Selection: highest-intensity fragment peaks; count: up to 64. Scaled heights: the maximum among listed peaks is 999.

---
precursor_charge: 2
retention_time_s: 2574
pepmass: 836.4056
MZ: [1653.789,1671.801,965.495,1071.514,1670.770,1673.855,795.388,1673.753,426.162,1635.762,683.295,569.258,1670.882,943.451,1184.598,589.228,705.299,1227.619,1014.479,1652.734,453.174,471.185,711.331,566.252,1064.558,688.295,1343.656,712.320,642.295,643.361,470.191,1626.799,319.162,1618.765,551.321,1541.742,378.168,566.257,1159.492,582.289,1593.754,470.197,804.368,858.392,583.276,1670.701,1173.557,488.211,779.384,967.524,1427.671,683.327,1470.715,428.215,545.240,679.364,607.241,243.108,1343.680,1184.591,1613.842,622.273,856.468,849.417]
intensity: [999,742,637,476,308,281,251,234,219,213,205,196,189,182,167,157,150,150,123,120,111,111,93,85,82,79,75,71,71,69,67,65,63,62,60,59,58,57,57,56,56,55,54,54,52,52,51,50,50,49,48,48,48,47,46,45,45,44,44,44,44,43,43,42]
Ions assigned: 319.162 (y3 +GDK), 569.258 (y5 +SY), 683.295 (y6 +N), 943.451 (y8 +FL), 1071.514 (y10 +GA), 1184.598 (y11 +L), 243.108 (b2 +QN), 488.211 (b5 +SGT), 470.197 (b5-H2O), 471.185 (b5-NH3), 1173.557 (b12-NH3), 1671.801 (p)
Call: QNSGTLGAFLNSYGDK - near certain
Modifications: none
Elemental formula: C72H110N20O26
Calculated monoisotopic mass: 1670.7900 Da
Precursor mass error: +4.0 ppm
Bond coverage: 7 of 15
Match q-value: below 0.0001
Precursor neutral mass: 1670.797 Da
Order taken from the database: Q1-N2, S3-T5, G7-A8, F9-L10, S12-Y13, G14-K16

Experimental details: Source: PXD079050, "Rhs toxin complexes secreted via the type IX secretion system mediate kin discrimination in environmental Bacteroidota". Organism: Chryseobacterium nematophagum. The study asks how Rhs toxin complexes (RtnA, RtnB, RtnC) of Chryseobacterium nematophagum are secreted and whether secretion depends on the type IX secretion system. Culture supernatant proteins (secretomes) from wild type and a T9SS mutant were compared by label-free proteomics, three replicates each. Sample details: material: culture supernatant (secreted proteins); time: overnight culture; extract: TCA precipitation. Proteins were digested with trypsin. Instrument: timsTOF HT.